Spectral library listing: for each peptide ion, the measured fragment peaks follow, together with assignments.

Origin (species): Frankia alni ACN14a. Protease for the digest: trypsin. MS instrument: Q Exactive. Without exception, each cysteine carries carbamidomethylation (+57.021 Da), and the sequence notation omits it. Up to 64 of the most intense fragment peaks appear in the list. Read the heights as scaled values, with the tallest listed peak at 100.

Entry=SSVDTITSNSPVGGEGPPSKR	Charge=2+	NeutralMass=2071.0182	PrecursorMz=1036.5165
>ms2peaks
175.07 7 b2 | 175.12 40 y1 | 215.14 5 | 217.08 6 DT internal | 256.13 8 b3-H2O | 272.17 30 | 276.17 8 | 316.19 5 TIT internal | 389.16 17 b4 | 431.21 4 |
454.19 21 | 472.21 31 b5-H2O | 486.22 4 | 487.30 5 y4 | 490.21 27 b5 | 567.28 12 | 575.31 5 y12-H2O++ | 584.35 28 y5 | 585.28 19 b6-H2O | 603.29 4 b6 |
641.37 44 y6 | 648.31 5 | 668.32 7 | 686.34 7 b7-H2O | 704.35 5 b7 | 735.36 16 y15++ | 735.87 17 y15++ M+1 | 827.43 6 y8 | 842.42 8 y17++ | 842.94 8 |
884.46 38 y9 | 899.95 7 y18++ | 907.49 6 | 949.49 5 y19++ | 972.52 5 | 992.45 8 b10 | 1018.47 5 | 1019.01 5 | 1027.51 21 precursor-H2O++ | 1080.58 83 y11 |
1167.62 45 y12 | 1264.63 6 y13-NH3 | 1281.66 32 y13 | 1368.68 61 y14 | 1452.69 19 y15-NH3 | 1469.74 100 y15 | 1582.81 16 y16 | 1798.89 5 y18
Probability: 99%

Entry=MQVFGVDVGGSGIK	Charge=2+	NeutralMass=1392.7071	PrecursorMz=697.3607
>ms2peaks
101.07 2 imm Q | 104.05 45 imm M | 110.07 3 | 120.08 7 imm F | 129.10 2 y1-H2O | 130.07 3 | 136.08 2 | 147.11 3 y1 | 149.07 31 | 159.09 4 |
159.11 3 | 175.12 3 | 182.13 1 | 183.11 2 | 199.18 1 | 200.14 4 QV-CO internal | 205.10 1 FG internal | 212.10 1 | 219.15 4 VF-CO internal | 226.05 1 |
228.13 4 QV internal | 232.11 4 a2 | 243.08 17 b2-NH3 | 247.15 3 VF internal | 259.10 1 GGSG internal | 260.11 100 b2 | 272.13 1 GVD internal | 304.17 4 VFG internal | 314.15 1 | 317.22 4 y3 |
342.15 3 b3-NH3 | 344.19 2 | 358.18 2 | 359.17 25 b3 | 372.19 2 | 404.25 5 y4 | 415.20 2 | 419.19 3 FGVD internal | 443.26 2 y5-H2O | 461.27 5 y5 |
473.20 1 | 490.27 1 | 518.30 23 y6 | 617.36 20 y7 | 622.83 3 y13-H2O++ | 629.30 1 | 714.38 2 y8-H2O | 732.39 19 y8 | 758.35 1 | 765.43 3 |
776.35 1 | 816.46 4 | 831.46 6 y9 | 871.45 1 y10-NH3 | 888.48 34 y10 | 896.47 1 | 953.01 2 | 983.50 1 | 988.52 1 | 1017.54 2 y11-H2O |
1035.55 43 y11 | 1116.62 2 y12-H2O | 1134.62 30 y12 | 1245.64 3 y13-NH3
Probability: 99%

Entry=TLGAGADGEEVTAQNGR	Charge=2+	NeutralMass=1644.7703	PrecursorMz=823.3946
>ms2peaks
129.07 7 GA internal | 158.09 3 y1-NH3 | 171.11 2 LG internal | 175.12 10 y1 | 186.09 11 GAG internal | 187.07 3 AD internal | 187.14 100 a2 | 215.14 35 b2 | 229.13 11 | 232.14 11 y2 |
241.15 3 | 244.09 12 GAD internal | 254.15 8 b3-H2O | 257.12 9 GAGA internal | 269.12 3 | 272.16 57 b3 | 301.11 4 GADG internal | 315.13 4 AGAD internal | 315.20 9 a4 | 325.19 3 b4-H2O |
326.14 2 | 340.16 4 | 343.20 4 b4 | 346.18 24 y3 | 354.14 4 | 354.21 3 | 372.15 19 | 382.21 9 b5-H2O | 426.24 2 | 435.24 2 |
443.26 3 | 453.25 15 b6-H2O | 457.22 3 y4-NH3 | 474.24 24 y4 | 540.20 3 | 545.28 36 y5 | 558.21 3 | 568.28 2 b7-H2O | 586.28 3 b7 | 629.30 3 y6-NH3 |
646.33 80 y6 | 658.27 2 | 687.25 3 | 707.32 4 y15-H2O++ | 716.32 2 y15++ | 716.83 3 | 745.39 45 y7 | 786.32 2 | 814.39 7 precursor-H2O++ | 856.41 4 |
874.44 52 y8 | 876.43 3 | 883.38 3 b10-H2O | 1003.48 19 y9 | 1043.48 3 y10-NH3 | 1060.50 78 y10 | 1157.51 4 y11-H2O | 1158.51 4 y11-H2O M+1 | 1175.53 71 y11 | 1246.56 23 y12 |
1285.58 2 y13-H2O | 1303.59 64 y13 | 1374.63 10 y14 | 1431.64 43 y15
Probability: 99%

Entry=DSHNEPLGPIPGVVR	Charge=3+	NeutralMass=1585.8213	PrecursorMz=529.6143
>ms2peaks
110.07 3 imm H | 115.09 2 | 116.07 3 | 120.08 4 | 127.09 6 GP-CO internal | 129.10 2 | 131.08 10 | 136.08 3 | 155.08 15 GP internal | 159.08 5 |
159.09 2 | 173.09 3 | 175.12 10 y1 | 177.10 2 | 183.15 21 PL-CO internal | 185.17 3 | 211.14 4 PL internal | 215.71 2 | 216.10 3 | 240.17 5 |
254.15 5 PGV internal | 256.13 2 | 257.16 2 y2-NH3 | 264.17 26 y5++ | 268.17 3 PLG internal | 322.11 2 b3-H2O | 335.17 2 | 340.12 4 b3 | 340.64 4 b6++ | 347.20 2 |
353.22 3 PGVV internal | 373.26 2 y3 | 381.15 2 HNE internal | 383.18 3 | 425.69 5 b8++ | 430.28 12 y4 | 454.17 7 b4 | 460.22 2 | 468.18 2 SHNE internal | 474.21 4 b9++ |
510.31 6 y5-NH3 | 527.33 100 y5 | 533.28 6 | 555.22 3 a5 | 565.20 3 b5-H2O | 583.21 27 b5 | 602.34 3 | 640.41 3 y6 | 651.27 3 | 680.26 6 b6 |
696.35 8 | 701.41 2 | 737.47 9 y7 | 765.36 2 a7 | 773.41 2 | 793.34 5 b7 | 794.49 12 y8 | 822.38 3 a8 | 832.36 3 b8-H2O | 833.35 3 |
843.43 2 | 850.37 28 b8 | 859.48 3 | 900.44 9
Probability: 99%

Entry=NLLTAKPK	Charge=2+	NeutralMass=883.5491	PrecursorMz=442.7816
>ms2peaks
70.07 3 imm P | 84.08 4 imm K-NH3 | 86.10 48 imm L/I | 87.06 3 a1 | 88.04 8 | 129.10 30 y1-H2O | 143.08 2 | 147.11 1 y1 | 155.12 7 | 157.13 8 |
169.10 1 | 175.12 5 | 183.11 13 | 185.13 13 | 197.13 1 | 199.18 3 | 200.14 100 a2 | 211.11 1 b2-NH3 | 214.12 3 | 215.54 3 |
226.15 5 y2-H2O | 228.13 24 b2 | 243.15 3 | 243.65 3 | 244.17 18 y2 | 255.15 1 | 256.17 5 | 257.17 3 | 268.17 4 | 279.17 1 |
285.16 1 | 301.19 3 TAK internal | 311.17 1 | 312.17 1 | 341.22 7 b3 | 372.26 5 y3 | 376.76 1 | 390.75 3 | 396.26 1 | 414.27 3 LTAK internal |
424.26 1 b4-H2O | 425.25 5 | 485.28 8 | 486.29 9 | 544.35 26 y5 | 556.32 3 | 557.33 4 | 627.36 1 | 628.36 3 | 639.42 2 y6-H2O |
657.43 28 y6 | 698.40 1 | 699.40 8 | 770.44 3
Probability: 99%

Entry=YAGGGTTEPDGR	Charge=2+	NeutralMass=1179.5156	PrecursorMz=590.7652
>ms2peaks
84.08 4 | 86.10 2 | 87.06 3 GG-CO internal | 102.06 2 imm E | 110.07 3 | 115.05 1 GG internal | 119.05 1 | 129.07 1 AG internal | 129.10 3 | 136.08 100 imm Y |
172.07 1 GGG internal | 175.12 5 y1 | 198.09 1 GGT-H2O internal | 207.11 83 a2 | 209.10 2 | 215.11 2 y2-NH3 | 215.27 2 | 216.10 4 GGT internal | 226.08 2 | 232.14 43 y2 |
235.11 36 b2 | 243.11 2 AGGG internal | 244.09 4 | 245.13 2 | 247.11 3 | 255.11 2 | 273.12 2 GGGT internal | 292.13 6 b3 | 321.16 1 | 326.15 4 |
338.15 2 | 361.15 1 | 378.18 4 | 407.69 3 y8-H2O++ | 414.24 2 | 422.75 6 | 427.19 7 y4-NH3 | 436.20 2 y9-H2O++ | 444.22 41 y4 | 455.70 4 |
464.71 6 y10-H2O++ | 467.19 2 | 485.20 2 | 489.21 2 b6-H2O | 500.23 2 y11-H2O++ | 538.23 1 | 555.25 2 y5-H2O | 556.24 2 y5-NH3 | 573.26 12 y5 | 674.31 23 y6 |
775.36 9 y7 | 832.38 12 y8 | 889.40 14 y9 | 902.40 2 | 927.39 2 | 928.41 8 y10-H2O | 946.42 71 y10 | 999.45 1 y11-H2O | 1017.46 18 y11
Probability: 99%